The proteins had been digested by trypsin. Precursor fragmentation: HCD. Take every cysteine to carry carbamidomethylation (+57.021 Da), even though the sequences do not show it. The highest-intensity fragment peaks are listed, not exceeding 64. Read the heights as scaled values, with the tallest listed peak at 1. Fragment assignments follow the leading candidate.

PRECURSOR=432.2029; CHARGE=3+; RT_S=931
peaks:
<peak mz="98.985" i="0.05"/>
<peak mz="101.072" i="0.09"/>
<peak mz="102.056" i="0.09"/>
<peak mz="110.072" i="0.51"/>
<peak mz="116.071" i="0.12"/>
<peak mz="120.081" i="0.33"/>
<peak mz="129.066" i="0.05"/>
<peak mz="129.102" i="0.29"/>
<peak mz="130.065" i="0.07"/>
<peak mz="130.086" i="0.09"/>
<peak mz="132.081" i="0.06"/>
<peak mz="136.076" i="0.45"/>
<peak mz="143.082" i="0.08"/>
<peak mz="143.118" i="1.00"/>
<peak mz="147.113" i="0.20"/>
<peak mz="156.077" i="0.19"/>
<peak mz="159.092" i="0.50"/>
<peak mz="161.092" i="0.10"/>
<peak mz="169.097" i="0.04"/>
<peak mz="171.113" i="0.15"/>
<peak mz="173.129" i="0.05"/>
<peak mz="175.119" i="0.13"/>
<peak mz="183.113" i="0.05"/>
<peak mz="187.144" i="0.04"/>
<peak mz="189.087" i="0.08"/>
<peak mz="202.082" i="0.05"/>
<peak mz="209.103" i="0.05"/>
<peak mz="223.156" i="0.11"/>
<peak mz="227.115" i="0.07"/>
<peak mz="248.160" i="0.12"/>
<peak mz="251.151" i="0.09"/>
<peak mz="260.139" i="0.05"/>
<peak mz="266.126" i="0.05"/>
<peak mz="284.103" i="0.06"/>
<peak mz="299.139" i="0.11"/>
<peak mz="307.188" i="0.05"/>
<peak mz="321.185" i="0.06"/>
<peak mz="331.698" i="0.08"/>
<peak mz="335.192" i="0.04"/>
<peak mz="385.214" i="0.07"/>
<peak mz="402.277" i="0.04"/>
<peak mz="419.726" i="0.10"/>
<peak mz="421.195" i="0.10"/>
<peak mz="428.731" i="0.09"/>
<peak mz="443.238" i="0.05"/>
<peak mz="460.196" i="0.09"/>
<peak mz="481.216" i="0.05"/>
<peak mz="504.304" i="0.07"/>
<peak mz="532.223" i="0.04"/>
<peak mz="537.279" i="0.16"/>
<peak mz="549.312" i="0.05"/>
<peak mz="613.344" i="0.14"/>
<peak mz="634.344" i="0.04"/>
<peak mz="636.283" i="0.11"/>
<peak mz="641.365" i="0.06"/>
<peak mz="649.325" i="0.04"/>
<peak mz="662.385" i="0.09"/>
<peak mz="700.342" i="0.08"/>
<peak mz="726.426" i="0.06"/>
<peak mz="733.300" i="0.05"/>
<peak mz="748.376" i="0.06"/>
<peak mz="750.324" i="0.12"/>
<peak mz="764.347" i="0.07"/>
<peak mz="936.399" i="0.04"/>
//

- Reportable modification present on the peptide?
  No, none.

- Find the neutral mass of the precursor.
  With 1.00728 as the proton mass, (m/z − 1.00728) × 3 = 1293.587 Da.

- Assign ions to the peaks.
  y1 +H = 156.077, y2 +A = 227.115, y4 +GH = 421.195, y6 +SQ = 636.283, y7 +N = 750.324, y8 +W = 936.399, b2 +GI = 171.113, y2-H2O = 209.103, y5-NH3 = 532.223, y7-NH3 = 733.300, y8-NH3^2 = 460.196, a2 = 143.118, internal-GHA = 266.126, imm Q = 101.072, imm H = 110.072, imm W = 159.092

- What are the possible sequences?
  GISTWNSQGHAH
Probability correct: 99%
Not ruled out: none

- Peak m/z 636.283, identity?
  Identity of m/z 636.283: y6 - the last 6 residues (SQGHAH), charge 1+.